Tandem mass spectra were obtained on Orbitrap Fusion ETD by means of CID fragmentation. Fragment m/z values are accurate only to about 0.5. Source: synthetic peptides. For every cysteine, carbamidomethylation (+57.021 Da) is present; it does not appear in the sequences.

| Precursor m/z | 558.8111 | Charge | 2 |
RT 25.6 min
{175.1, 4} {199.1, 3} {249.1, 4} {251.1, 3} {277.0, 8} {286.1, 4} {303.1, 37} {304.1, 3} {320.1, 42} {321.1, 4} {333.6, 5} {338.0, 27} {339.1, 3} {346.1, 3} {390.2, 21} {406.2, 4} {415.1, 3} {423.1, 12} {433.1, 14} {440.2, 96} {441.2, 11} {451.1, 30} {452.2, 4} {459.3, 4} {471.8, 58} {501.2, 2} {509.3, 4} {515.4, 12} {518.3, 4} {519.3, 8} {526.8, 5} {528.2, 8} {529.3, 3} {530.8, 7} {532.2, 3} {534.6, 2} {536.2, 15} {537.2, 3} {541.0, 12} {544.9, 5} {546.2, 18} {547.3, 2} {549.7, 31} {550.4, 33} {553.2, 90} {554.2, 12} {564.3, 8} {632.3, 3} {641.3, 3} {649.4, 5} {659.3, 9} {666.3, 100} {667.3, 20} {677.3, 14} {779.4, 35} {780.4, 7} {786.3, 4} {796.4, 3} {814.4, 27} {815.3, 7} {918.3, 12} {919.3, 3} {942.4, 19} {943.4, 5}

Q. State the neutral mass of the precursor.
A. From (m/z − 1.00728) × 2 we get 1115.608 Da.

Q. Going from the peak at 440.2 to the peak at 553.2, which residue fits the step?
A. Observed 113.0, residue mass 113.1, matched to leucine or isoleucine (L/I).

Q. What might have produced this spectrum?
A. SSYLLIHQR
Match confidence: 0.95
Not ruled out: SSYLIIHQR (prob. 0.05)
Leucine and isoleucine cannot be told apart here.

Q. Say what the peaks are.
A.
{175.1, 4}[?] {199.1, 3}[?] {249.1, 4}[?] {251.1, 3}[?] {277.0, 8}[?] {286.1, 4}[y2-NH3] {303.1, 37}[y2] {304.1, 3}[?] {320.1, 42}[b3-H2O] {321.1, 4}[?] {333.6, 5}[y5^2] {338.0, 27}[b3] {339.1, 3}[?] {346.1, 3}[?] {390.2, 21}[y6^2] {406.2, 4}[?] {415.1, 3}[?] {423.1, 12}[y3-NH3 or a4] {433.1, 14}[b4-H2O] {440.2, 96}[y3] {441.2, 11}[y3 isotope] {451.1, 30}[b4] {452.2, 4}[b4 isotope] {459.3, 4}[?] {471.8, 58}[y7^2 or b8^2] {501.2, 2}[?] {509.3, 4}[?] {515.4, 12}[y8^2] {518.3, 4}[?] {519.3, 8}[?] {526.8, 5}[?] {528.2, 8}[?] {529.3, 3}[?] {530.8, 7}[?] {532.2, 3}[?] {534.6, 2}[?] {536.2, 15}[y4-NH3 or a5] {537.2, 3}[?] {541.0, 12}[?] {544.9, 5}[?] {546.2, 18}[b5-H2O] {547.3, 2}[b5-H2O isotope] {549.7, 31}[prec-H2O^2] {550.4, 33}[?] {553.2, 90}[y4] {554.2, 12}[y4 isotope] {564.3, 8}[b5] {632.3, 3}[?] {641.3, 3}[?] {649.4, 5}[?] {659.3, 9}[b6-H2O] {666.3, 100}[y5] {667.3, 20}[y5 isotope] {677.3, 14}[b6] {779.4, 35}[y6] {780.4, 7}[y6 isotope] {786.3, 4}[a7] {796.4, 3}[b7-H2O] {814.4, 27}[b7] {815.3, 7}[b7 isotope] {918.3, 12}[?] {919.3, 3}[?] {942.4, 19}[y7 or b8] {943.4, 5}[?]

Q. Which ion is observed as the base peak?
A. m/z 666.3 is identified as y5, representing the last 5 residues (LIHQR), charge 1+.

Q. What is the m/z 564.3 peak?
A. You are looking at b5 at m/z 564.3, which corresponds to the first 5 residues (SSYLL), charge 1+.